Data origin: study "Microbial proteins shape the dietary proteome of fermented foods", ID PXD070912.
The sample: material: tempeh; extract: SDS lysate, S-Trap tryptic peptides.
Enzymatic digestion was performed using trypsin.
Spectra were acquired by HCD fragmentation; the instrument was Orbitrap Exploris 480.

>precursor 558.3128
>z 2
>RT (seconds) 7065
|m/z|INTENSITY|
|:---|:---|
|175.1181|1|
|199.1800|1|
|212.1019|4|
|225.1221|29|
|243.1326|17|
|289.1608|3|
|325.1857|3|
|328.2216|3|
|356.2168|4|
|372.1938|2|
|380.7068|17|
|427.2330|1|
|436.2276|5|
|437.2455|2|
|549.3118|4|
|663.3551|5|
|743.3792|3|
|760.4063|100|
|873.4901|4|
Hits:
1. [+42.0106]-SIIPNLFGGR: 80%
2. [+42.0106]-SLIPNIFGGR: 15%
The I/L forms fit the peaks equally well.
Fragment annotation (top candidate):
mz,ion
175.1181,y1
212.1019,int PN
225.1221,b2-H2O
243.1326,b2
289.1608,y3
325.1857,int IPN
328.2216,a3
356.2168,b3
372.1938,y7-NH3²⁺
380.7068,y7²⁺
436.2276,y4
437.2455,y8²⁺
549.3118,y5
663.3551,y6
743.3792,y7-NH3
760.4063,y7
873.4901,y8